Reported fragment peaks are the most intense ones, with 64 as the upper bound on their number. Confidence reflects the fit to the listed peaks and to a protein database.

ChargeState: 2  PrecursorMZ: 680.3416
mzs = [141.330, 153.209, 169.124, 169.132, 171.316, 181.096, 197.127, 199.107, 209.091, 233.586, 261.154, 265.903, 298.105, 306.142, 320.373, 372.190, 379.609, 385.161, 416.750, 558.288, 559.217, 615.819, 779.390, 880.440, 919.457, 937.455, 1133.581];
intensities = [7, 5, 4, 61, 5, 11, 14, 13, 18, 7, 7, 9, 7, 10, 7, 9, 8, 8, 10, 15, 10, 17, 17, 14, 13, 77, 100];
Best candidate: EPPVGTTTSTQNK, probability 99%
Chemical formula: C56H94N16O23 | Protein match: Transcriptional regulator Kaiso (ZBTB33, Q86T24) | Observed mass: 1358.669 Da
Fragment annotation: int. PV-CO = 169.132, int. PV = 197.127, a2 = 199.107, b2-H2O = 209.091, y2 = 261.154, b3-H2O = 306.142, y3-NH3 = 372.190, y11-H2O(2+) = 558.288, y12(2+) = 615.819, y7 = 779.390, y8 = 880.440, y9-H2O = 919.457, y9 = 937.455, y11 = 1133.581

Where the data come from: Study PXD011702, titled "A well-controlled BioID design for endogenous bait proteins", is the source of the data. Sample from Homo sapiens. Sample details: strain: HCT116; material: cells; treatment: doxorubicin and biotin; dose: doxorubicin 1 µM; biotin 50 µM; time: 24 h; medium: McCoy's 5A with dialyzed FBS; extract: streptavidin enrichment of biotinylated proteins. Proteins were digested with trypsin. Instrument: Q Exactive. Multiply charged fragments may be listed at their singly charged m/z, since the data were charge-deconvoluted.